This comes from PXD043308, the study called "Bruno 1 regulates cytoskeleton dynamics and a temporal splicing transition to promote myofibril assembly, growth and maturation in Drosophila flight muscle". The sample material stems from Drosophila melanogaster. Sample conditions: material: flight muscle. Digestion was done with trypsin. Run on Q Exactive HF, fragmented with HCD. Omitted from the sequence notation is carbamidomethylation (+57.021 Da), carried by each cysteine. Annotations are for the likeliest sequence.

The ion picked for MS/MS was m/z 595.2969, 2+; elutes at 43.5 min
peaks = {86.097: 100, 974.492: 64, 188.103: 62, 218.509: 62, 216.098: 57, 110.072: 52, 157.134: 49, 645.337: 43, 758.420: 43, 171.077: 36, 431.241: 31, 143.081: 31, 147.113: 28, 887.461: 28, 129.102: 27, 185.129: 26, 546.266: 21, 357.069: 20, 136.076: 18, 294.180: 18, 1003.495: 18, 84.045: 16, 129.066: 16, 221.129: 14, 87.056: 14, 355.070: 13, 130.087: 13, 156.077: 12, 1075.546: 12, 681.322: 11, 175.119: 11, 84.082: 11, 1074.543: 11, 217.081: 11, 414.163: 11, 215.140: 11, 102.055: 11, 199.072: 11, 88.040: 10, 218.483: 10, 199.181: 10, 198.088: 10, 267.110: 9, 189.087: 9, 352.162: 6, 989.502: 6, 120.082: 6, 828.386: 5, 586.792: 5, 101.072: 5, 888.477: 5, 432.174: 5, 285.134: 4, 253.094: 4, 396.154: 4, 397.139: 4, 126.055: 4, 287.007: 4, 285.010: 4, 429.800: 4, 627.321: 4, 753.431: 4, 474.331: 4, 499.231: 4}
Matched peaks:
| m/z | ion |
|---|---|
| 147.11 | y1 |
| 294.18 | y2 |
| 431.24 | y3 |
| 546.27 | y4 |
| 645.34 | y5 |
| 758.42 | y6 |
| 887.46 | y7 |
| 974.49 | y8 |
| 1075.55 | y9 |
| 216.10 | b2 |
| 432.17 | b4 |
| 129.10 | y1-18 |
| 130.09 | y1-17 |
| 627.32 | y5-18 |
| 198.09 | b2-18 |
| 199.07 | b2-17 |
| 414.16 | b4-18 |
| 87.06 | a1 |
| 188.10 | a2 |
| 171.08 | internal TS-18 |
| 189.09 | internal TS |
| 217.08 | internal SE |
| 253.09 | internal DH |
| 285.13 | internal HF |
| 352.16 | internal VDH |
| 499.23 | internal VDHF |
| 84.05 | E-18 immonium |
| 84.08 | K-17 immonium |
| 86.10 | L/I immonium |
| 88.04 | D immonium |
| 102.06 | E immonium |
| 110.07 | H immonium |
| 120.08 | F immonium |
Shortlist:
* NTSEIVDHFK (secure)
Elemental formula: C52H80N14O18; Monoisotopic mass: 1188.5775 Da; Precursor error: +1.5 ppm; Intensity explained: 65%; Residues whose order the peaks leave open: none